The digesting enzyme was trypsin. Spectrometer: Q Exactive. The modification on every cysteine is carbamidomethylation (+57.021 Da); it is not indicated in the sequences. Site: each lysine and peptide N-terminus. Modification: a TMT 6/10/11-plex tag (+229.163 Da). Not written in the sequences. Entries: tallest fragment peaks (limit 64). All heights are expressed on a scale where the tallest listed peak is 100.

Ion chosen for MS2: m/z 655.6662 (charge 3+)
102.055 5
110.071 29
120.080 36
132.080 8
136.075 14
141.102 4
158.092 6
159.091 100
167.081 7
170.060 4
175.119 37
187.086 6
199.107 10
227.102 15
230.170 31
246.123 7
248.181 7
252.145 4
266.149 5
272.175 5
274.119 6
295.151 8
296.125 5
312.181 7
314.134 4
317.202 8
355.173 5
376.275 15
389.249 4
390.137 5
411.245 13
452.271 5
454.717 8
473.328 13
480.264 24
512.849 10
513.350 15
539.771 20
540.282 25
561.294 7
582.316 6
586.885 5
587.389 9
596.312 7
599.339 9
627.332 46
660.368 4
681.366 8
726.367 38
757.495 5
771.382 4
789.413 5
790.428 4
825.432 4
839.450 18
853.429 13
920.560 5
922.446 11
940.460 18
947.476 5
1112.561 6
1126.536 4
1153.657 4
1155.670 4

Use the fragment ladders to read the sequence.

Precursor (3+) at m/z 655.6662: neutral mass 1963.977 Da.

y ions, from the C-terminus, starting at water plus a proton (19.018):
y1 175.119: +156.101 = R
y2 312.181: +137.062 = H
y3 411.245: +99.064 = V
y4 540.282: +129.037 = E
y5 726.367: +186.085 = W
y6 839.450: +113.083 = L/I
y8 1112.561: +273.111 = a gap that may be C(+57.02) + L/I, or S + W (this step gives no order)
What is left from the last y ion to MH+: 852.42 = an open gap

The b-ion series, read from the N-terminus, with a start of 1.007 (one proton):
b1 317.202: +316.195 = S with the terminal +229.16
b2 480.264: +163.062 = Y
b3 627.332: +147.068 = F
b5 853.429: +226.097 = a gap that may be E + P (this step gives no order)
b6 940.460: +87.031 = S
b7 1126.536: +186.076 = W

Together the steps give SYF[226.097]SWLWEVHR, with each open stretch written as its mass. I and L are not distinguished.

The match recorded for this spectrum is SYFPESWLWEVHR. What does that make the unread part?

PE weighs 226.095, for the gap of 226.097.
Peptide mass: 1963.978 Da (calculated).

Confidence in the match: near certain, 99%
Marked peaks:
- imm. W, 159.091
- b3+, 627.332
- y5+, 726.367
- y1+, 175.119
- imm. F, 120.080
- tag ion, 230.170
- imm. H, 110.071
- y4+, 540.282
- b2+, 480.264
- y6+, 839.450
- b6+, 940.460
- PE internal, 227.102
- imm. Y, 136.075
- y3+, 411.245
- b5+, 853.429
- b6-H2O+, 922.446
- PE-CO internal, 199.107
- a3+, 599.339
- y2-NH3+, 295.151
- b1+, 317.202
- y2+, 312.181
- SW-CO internal, 246.123
- y8+, 1112.561
- y1-NH3+, 158.092
- SW internal, 274.119
- imm. E, 102.055
- PES-H2O internal, 296.125
- y5-NH3++, 355.173
- a2+, 452.271
- a5+, 825.432
- b7+, 1126.536
- PES internal, 314.134